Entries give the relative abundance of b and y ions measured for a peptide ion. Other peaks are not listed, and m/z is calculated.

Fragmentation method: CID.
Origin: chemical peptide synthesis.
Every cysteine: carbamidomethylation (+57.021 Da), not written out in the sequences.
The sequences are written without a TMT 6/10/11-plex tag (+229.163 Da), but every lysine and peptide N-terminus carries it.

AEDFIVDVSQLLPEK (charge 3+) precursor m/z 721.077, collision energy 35
602.371  999 y3, 692.345  90 b4, 1019.525  90 b7, 376.276  80 y1, 805.429  80 b5,
904.498  80 b6, 1118.593  50 b8, 678.900  40 y10²⁺, 828.539  40 y5, 301.207  30 b1,
505.318  30 y2, 545.277  30 b3, 430.250  20 b2, 358.231  10 y4²⁺, 571.853  10 y8²⁺,
629.366  10 y9²⁺, 866.490  10 y13²⁺, 1043.630  10 y7, 1205.625  10 b9

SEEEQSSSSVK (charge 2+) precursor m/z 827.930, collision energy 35
704.330  999 b4, 376.276  949 y1, 736.440  619 y5, 446.245  559 b2, 951.531  549 y7,
575.287  529 b3, 1080.573  529 y8, 1279.585  430 b10, 1209.616  400 y9, 649.408  390 y4,
919.421  390 b6, 1180.517  290 b9, 475.344  280 y2, 562.376  280 y3, 832.389  180 b5,
317.202  160 b1, 1093.485  160 b8, 1006.453  150 b7, 823.472  130 y6, 1338.659  80 y10,
476.269  40 y7²⁺

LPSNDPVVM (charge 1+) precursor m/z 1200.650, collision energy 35
756.409  999 b5, 1051.599  330 b8, 858.403  210 y8, 952.530  120 b7, 343.254  30 b1,
641.382  30 b4, 445.248  20 y4, 527.339  10 b3, 674.318  10 y6, 853.462  10 b6

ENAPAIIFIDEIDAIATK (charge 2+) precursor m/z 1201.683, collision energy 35
938.551  999 b7, 732.482  904 y5, 1464.815  904 y11, 825.467  856 b6, 1089.635  809 y8,
1670.884  809 b13, 544.293  761 b3, 548.361  666 y3, 712.383  666 b5, 1313.730  666 b10,
1859.073  666 y15, 1085.619  571 b8, 1577.899  571 y12, 376.276  476 y1, 473.256  428 b2,
1855.005  380 b15, 477.323  333 y2, 732.911  333 y11²⁺, 847.509  285 y6, 960.593  285 y7,
1317.746  238 y10, 661.445  190 y4, 1442.773  190 b11, 1555.857  190 b12, 1690.983  190 y13,
1741.921  190 b14, 641.346  143 b4, 1930.110  143 y16, 359.213  95 b1, 881.514  95 y14²⁺,
930.040  95 y15²⁺, 1926.042  95 b16, 789.453  48 y12²⁺, 845.995  48 y13²⁺, 1762.020  48 y14

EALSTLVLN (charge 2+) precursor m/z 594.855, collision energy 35
943.566  999 b7, 246.145  333 y2, 844.498  296 b6, 345.213  111 y3, 543.334  111 b3,
559.345  111 y5, 1056.650  111 b8, 458.297  74 y4, 630.366  37 b4, 731.414  37 b5

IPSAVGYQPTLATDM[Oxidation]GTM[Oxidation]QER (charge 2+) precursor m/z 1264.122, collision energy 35
1045.588  999 b8, 1643.884  860 b14, 1092.999  694 y20²⁺, 884.360  666 y7, 1482.656  638 y13,
1171.472  361 y10, 697.445  305 b5, 1830.800  278 y16, 1100.435  222 y9, 1427.810  222 b12,
917.529  194 b7, 1243.688  194 b10, 1356.772  194 b11, 598.376  166 b4, 754.466  166 b6,
999.387  166 y8, 1284.556  139 y11, 1528.857  139 b13, 1929.868  139 y17, 1044.472  111 y19²⁺,
586.240  83 y10²⁺, 915.904  83 y16²⁺, 1610.715  83 y14, 1773.778  83 y15, 527.339  55 b3,
642.782  55 y11²⁺, 805.861  55 y14²⁺, 1847.941  55 b16, 680.303  28 y5, 1000.956  28 y18²⁺,
1385.604  28 y12, 1948.989  28 b17

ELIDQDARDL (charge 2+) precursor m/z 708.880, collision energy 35
474.267  999 y4, 943.493  969 b6, 643.333  689 b9²⁺, 585.381  220 b3, 473.235  210 y8²⁺,
717.353  210 y6, 472.297  170 b2, 359.213  100 b1, 945.464  80 y8, 1058.548  70 y9,
832.380  60 y7, 828.466  50 b5, 1014.531  50 b7, 529.777  40 y9²⁺, 589.294  30 y5,
416.693  20 y7²⁺, 403.230  10 y3

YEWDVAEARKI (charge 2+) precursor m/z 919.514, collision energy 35
823.382  999 b4, 1015.646  729 y7, 716.498  549 y4, 1122.531  320 b7, 522.276  200 b2,
1316.752  190 y9, 508.327  130 y7²⁺, 658.880  120 y9²⁺, 993.488  120 b6, 1130.673  120 y8,
853.967  110 b10²⁺, 845.541  100 y5, 1445.795  90 y10, 393.234  80 b1, 489.360  80 y2,
708.355  70 b3, 922.451  60 b5, 1349.669  50 b9, 675.338  40 b9²⁺, 1193.568  40 b8,
645.461  30 y3, 723.401  30 y10²⁺, 565.840  10 y8²⁺

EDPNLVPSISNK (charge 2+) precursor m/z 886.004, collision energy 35
874.520  999 y6, 1297.768  849 y10, 474.240  769 b2, 897.488  410 b6, 798.419  360 b5,
973.588  150 y7, 577.351  120 y3, 359.213  80 b1, 685.335  70 b4, 376.276  60 y1,
1412.795  50 y11, 1086.672  40 y8, 1194.657  40 b9, 1395.732  40 b11, 490.319  30 y2,
690.435  30 y4, 777.467  30 y5, 1081.573  20 b8, 1281.689  20 b10, 1200.715  10 y9

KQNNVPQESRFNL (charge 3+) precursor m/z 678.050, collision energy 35
990.500  999 y8, 634.380  959 b7²⁺, 472.290  919 b4²⁺, 521.824  739 b5²⁺, 698.901  350 b8²⁺,
636.346  340 y5, 1042.641  170 b5, 495.754  130 y8²⁺, 415.268  110 b3²⁺, 943.573  100 b4,
602.309  70 y10²⁺, 765.389  70 y6, 893.448  70 y7, 587.428  60 b1, 742.417  50 b9²⁺,
1089.569  50 y9, 358.247  30 b2²⁺, 894.002  30 b11²⁺, 294.218  20 b1²⁺, 570.351  20 b6²⁺,
715.487  20 b2, 820.468  20 b10²⁺, 829.530  20 b3, 1203.612  20 y10, 393.213  10 y3,
549.314  10 y4, 951.023  10 b12²⁺, 1317.655  10 y11

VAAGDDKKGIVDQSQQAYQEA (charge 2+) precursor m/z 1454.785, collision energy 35
1857.105  999 b12, 1410.261  791 b20²⁺, 929.056  777 b12²⁺, 1200.178  680 b17²⁺, 1345.740  611 b19²⁺,
758.388  555 b6, 1164.660  500 b16²⁺, 643.361  416 b5, 1076.094  347 y15²⁺, 1281.710  333 b18²⁺,
1290.669  305 y20²⁺, 1100.631  278 b15²⁺, 1133.608  236 y16²⁺, 1742.078  194 b11, 1643.010  180 b10,
1472.904  153 b8, 993.085  139 b13²⁺, 1191.121  139 y17²⁺, 1115.646  125 b7, 822.008  111 b10²⁺,
871.543  111 b11²⁺, 1052.464  111 y9, 1436.665  97 y13, 471.313  83 b3, 1219.632  83 y18²⁺,
1255.150  69 y19²⁺, 1266.560  69 y11, 1036.601  55 b14²⁺, 1529.925  55 b9, 1793.923  55 y14,
1985.163  55 b13, 1379.644  42 y12, 709.315  28 y6, 1167.491  28 y10, 510.219  14 y4,
837.374  14 y7, 924.406  14 y8

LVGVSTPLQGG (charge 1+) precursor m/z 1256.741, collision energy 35
786.492  999 b6, 1124.688  979 b9, 598.413  599 b4, 685.445  480 b5, 996.629  440 b8,
499.344  360 b3, 1181.709  250 b10, 442.323  180 b2, 758.404  160 y8, 471.256  100 y5,
914.494  80 y10, 815.426  50 y9, 572.304  30 y6, 883.545  10 b7